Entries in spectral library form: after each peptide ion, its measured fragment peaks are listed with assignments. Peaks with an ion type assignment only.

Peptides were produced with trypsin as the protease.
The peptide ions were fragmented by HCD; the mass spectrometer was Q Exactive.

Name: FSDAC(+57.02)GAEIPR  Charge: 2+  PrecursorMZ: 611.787
102.06;45 (Imm-E)
120.08;100 (Imm-F)
133.04;12 (Imm-C(cam))
175.12;36 (y1)
207.11;17 (a2)
272.17;16 (y2)
350.14;15 (b3)
642.36;25 (y6)
802.39;21 (y7)
Match confidence: high